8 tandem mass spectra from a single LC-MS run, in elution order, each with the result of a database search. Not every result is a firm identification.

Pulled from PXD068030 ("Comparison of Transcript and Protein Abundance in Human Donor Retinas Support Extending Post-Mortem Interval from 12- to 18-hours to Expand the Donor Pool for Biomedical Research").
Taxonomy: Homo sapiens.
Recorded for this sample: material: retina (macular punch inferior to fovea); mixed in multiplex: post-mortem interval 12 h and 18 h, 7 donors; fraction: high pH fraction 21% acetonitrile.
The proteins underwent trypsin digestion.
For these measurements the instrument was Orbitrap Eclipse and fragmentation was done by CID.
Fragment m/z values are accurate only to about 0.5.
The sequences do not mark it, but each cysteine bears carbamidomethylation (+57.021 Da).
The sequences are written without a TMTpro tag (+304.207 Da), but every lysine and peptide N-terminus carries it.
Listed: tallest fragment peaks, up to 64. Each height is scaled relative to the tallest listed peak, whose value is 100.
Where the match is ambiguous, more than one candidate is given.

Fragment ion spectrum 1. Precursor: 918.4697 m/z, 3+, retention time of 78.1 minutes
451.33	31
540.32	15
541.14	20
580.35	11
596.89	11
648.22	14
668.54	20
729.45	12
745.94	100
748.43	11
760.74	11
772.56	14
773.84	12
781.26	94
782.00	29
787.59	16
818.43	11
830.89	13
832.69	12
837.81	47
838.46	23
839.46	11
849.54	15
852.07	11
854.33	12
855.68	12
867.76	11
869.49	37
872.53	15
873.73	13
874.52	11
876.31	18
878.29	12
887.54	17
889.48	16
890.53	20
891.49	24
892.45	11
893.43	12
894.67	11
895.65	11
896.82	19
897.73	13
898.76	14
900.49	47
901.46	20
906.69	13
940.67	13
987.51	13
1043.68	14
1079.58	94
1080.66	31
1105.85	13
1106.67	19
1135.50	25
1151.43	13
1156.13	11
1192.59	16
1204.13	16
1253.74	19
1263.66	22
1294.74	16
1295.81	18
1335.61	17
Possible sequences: {"GPLTSGSDEENVALPLGDNVLTHN": "fairly confident"}
Intensity explained: 34%
Bond coverage: 4 of 23
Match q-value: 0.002
Precursor neutral mass: 2752.387 Da
Termini: one end was not made by the enzyme
Order not fixed by the main ion series: G1-V12, P15-L16, G17-N24
Assignments:
745.94: b12 2+
772.56: b13-H2O 2+
781.26: b13 2+
837.81: b14 2+
869.49: y8
1079.58: y10
1080.66: y10 isotope
1192.59: y11
1263.66: y12

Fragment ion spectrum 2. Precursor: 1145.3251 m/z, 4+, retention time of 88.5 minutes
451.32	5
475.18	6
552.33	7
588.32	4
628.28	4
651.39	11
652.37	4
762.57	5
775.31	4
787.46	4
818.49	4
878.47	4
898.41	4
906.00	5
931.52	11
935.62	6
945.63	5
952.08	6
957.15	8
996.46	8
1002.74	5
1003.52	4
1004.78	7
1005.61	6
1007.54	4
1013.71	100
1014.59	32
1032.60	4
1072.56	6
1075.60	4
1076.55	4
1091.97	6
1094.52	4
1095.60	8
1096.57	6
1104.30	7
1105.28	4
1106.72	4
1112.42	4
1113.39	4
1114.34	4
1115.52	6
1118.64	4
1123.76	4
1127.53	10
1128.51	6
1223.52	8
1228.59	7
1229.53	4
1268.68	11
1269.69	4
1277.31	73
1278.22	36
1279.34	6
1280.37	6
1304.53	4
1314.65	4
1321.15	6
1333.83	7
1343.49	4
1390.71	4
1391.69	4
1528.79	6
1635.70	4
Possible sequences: {"N[Deamidated]TFTQVVQGNEFQNIPGEQVTEEQFTDEQGNIVTK": "leaning", "NTFTQ[Deamidated]VVQGNEFQNIPGEQVTEEQFTDEQGNIVTK": "doubtful"}
Positional isomers that this scan does not fully resolve.
Precursor neutral mass: 4577.271 Da
Assignments, assuming the first:
451.32: y1
552.33: y2
651.39: y3
652.37: y3 isotope
878.47: y5
935.62: y6
996.46: b6
1013.71: b15 2+
1095.60: b7
1096.57: b7 isotope
1127.53: y17-NH3 2+
1223.52: b8
1228.59: y19 2+
1268.68: b20 2+
1277.31: y20 2+
1333.83: y21 2+

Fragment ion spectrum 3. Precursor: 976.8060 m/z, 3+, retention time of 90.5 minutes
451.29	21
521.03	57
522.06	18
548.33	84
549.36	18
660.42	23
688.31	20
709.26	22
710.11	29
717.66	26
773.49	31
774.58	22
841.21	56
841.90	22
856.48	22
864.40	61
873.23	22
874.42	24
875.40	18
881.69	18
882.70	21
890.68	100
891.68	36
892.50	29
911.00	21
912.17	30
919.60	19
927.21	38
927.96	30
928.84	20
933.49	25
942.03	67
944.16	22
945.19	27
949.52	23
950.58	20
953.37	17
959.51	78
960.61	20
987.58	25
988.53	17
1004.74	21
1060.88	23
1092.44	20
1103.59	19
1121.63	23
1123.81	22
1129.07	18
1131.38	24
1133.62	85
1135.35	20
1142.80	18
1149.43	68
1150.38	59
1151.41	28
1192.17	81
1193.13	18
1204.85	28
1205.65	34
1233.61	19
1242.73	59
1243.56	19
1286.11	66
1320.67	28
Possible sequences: {"ELLLTLDDSFNDVGSDN[Deamidated]SNQSSPR": "tentative", "ELLLTLDDSFNDVGSDNSN[Deamidated]QSSPR": "doubtful"}
Positional isomers that this scan does not fully resolve.
Precursor neutral mass: 2927.396 Da
Assignments, assuming the first:
660.42: b3
688.31: y6
773.49: b4
841.21: b12 2+
856.48: y16 2+ or b5-H2O
874.42: b5
881.69: b13-H2O 2+
890.68: b13 2+
987.58: b6
988.53: b6 isotope
1092.44: y10
1131.38: y11-H2O
1135.35: y21 2+
1149.43: y11
1150.38: y11 isotope

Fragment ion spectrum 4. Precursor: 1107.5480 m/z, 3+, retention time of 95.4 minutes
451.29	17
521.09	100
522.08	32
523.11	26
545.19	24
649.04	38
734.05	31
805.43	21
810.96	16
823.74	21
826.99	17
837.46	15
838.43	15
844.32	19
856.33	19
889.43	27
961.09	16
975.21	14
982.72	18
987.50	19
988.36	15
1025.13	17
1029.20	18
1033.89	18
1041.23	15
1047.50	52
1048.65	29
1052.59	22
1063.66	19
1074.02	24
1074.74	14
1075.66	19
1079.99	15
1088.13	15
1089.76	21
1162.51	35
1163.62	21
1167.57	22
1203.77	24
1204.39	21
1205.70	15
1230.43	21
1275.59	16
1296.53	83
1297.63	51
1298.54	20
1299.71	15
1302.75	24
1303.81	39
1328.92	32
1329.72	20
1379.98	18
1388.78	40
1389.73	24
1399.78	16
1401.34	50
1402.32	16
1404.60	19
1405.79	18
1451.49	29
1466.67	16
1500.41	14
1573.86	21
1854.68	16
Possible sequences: {"N[Deamidated]GATGVELDIEFTSDGIPVLMHDNTVDR": "leaning"}
Precursor neutral mass: 3319.622 Da
Assignments:
649.04: y11 2+ or b4
734.05: y13 2+
805.43: b6
856.33: y7
987.50: y8
988.36: y8 isotope
1047.50: b8
1048.65: b8 isotope
1052.59: b18-H2O 2+
1079.99: y19 2+
1162.51: b9
1163.62: b9 isotope
1167.57: b20 2+
1275.59: b10
1296.53: y11
1297.63: y11 isotope
1404.60: b11
1405.79: b11 isotope
1451.49: y27 2+
1466.67: y13
1573.86: b27 2+
1854.68: b15

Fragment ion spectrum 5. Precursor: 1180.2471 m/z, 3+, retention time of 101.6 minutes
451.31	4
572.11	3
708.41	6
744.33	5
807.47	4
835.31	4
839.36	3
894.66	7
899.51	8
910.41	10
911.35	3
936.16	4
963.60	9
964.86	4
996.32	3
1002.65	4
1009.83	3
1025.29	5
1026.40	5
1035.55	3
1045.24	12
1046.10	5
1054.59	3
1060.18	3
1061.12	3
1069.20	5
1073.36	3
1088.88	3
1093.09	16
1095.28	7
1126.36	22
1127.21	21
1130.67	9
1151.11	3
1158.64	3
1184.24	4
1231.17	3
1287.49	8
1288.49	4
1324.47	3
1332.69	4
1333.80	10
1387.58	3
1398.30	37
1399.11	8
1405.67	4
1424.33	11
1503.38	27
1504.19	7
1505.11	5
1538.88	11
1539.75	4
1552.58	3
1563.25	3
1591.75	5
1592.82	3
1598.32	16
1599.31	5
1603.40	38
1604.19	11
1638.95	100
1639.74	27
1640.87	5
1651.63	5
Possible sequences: {"IEVEQALAHPYLEQYYDPSDEPIAEAPF": "fairly confident"}
Intensity explained: 52%
Bond coverage: 11 of 27
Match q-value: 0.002
Precursor neutral mass: 3537.719 Da
Termini: one end was not made by the enzyme
Order not fixed by the main ion series: I1-A8, H9-E13, P18-D20, P22-I23, A24-E25, P27-F28
Assignments:
744.33: y7
899.51: b13 2+
963.60: b14 2+
1045.24: b15 2+
1126.36: b16 2+
1130.67: a8
1158.64: b8
1184.24: b17 2+
1287.49: y12
1288.49: y12 isotope
1333.80: b20 2+
1398.30: b21 2+
1503.38: b23 2+
1538.88: b24 2+ or b11-NH3
1603.40: b25 2+
1638.95: b26 2+

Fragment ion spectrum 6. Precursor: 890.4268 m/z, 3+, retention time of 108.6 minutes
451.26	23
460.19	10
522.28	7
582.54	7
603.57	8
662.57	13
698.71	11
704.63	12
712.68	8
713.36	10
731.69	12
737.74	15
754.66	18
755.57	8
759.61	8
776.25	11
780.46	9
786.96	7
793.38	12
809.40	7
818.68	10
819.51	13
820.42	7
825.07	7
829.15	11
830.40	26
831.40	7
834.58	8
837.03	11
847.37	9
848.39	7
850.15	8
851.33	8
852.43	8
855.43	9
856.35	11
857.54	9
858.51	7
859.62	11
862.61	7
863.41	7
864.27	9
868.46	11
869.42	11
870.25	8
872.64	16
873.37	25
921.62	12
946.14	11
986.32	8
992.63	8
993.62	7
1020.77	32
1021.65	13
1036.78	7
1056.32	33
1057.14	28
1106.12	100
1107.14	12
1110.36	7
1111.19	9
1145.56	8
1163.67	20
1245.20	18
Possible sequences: {"INEAFIEMATTEDAQAAVDYY": "tentative"}
Precursor neutral mass: 2668.259 Da
Assignments:
460.19: y3
862.61: b5-NH3
992.63: b6
1020.77: b16 2+
1056.32: b17 2+

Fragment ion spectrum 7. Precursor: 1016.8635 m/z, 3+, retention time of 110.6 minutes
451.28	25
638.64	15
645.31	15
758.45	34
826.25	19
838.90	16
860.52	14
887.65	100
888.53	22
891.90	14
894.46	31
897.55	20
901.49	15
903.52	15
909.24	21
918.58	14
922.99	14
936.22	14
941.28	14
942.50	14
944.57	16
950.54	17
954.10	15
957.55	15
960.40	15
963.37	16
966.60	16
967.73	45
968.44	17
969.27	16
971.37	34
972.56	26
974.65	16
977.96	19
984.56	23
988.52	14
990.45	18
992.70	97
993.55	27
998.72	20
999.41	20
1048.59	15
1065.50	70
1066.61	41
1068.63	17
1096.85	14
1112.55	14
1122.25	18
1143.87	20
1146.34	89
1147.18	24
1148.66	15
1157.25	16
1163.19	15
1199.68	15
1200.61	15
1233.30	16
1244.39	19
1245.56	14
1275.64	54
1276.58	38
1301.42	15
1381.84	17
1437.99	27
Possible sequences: {"GSLSSN[Deamidated]DVPLPDYAQDLNVIEEVIR": "fairly confident"}
Intensity explained: 48%
Bond coverage: 13 of 24
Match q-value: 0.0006
Precursor neutral mass: 3047.569 Da
Order not fixed by the main ion series: G1-L3, N6-D7, P9-L10, D12-Y13, A14-Q15, D16-L17, E21-I24
Assignments:
645.31: y5
758.45: y6
826.25: b13 2+
838.90: y14 2+
887.65: y15 2+
966.60: b7
971.37: y8
972.56: y8 isotope
992.70: y17 2+
1065.50: b8
1066.61: b8 isotope
1096.85: b18 2+
1146.34: b19 2+
1157.25: y20 2+
1199.68: y10
1244.39: y22 2+
1275.64: b10
1276.58: b10 isotope
1437.99: b24 2+

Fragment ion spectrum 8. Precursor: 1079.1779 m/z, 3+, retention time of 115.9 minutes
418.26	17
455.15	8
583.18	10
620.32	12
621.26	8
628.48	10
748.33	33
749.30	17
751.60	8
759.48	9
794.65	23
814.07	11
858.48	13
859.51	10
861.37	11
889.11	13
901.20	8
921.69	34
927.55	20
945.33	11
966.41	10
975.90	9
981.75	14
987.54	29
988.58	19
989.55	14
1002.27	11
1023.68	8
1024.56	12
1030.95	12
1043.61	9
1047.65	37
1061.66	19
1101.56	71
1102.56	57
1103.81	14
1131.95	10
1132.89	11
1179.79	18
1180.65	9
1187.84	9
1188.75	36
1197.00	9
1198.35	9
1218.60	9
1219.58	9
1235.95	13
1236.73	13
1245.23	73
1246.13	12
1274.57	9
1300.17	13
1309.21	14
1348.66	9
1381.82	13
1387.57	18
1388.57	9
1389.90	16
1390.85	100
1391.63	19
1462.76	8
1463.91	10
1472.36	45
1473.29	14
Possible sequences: {"LPDEVENPGMNSGMLEEDLIQYYQF": "fairly confident"}
Intensity explained: 31%
Bond coverage: 12 of 24
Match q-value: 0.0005
Precursor neutral mass: 3234.512 Da
Termini: one end was not made by the enzyme
Order not fixed by the main ion series: P2-E4, P8-S12, G13-L15, E17-D18, Y22-F25
Assignments:
418.26: b1
620.32: y4
748.33: y5
749.30: y5 isotope
759.48: b4
794.65: b12 2+
814.07: b13-H2O 2+
858.48: b5
861.37: y6
945.33: b15 2+
987.54: b6
988.58: b6 isotope
1101.56: b7
1102.56: b7 isotope
1131.95: b18 2+
1218.60: y9
1462.76: b23-H2O 2+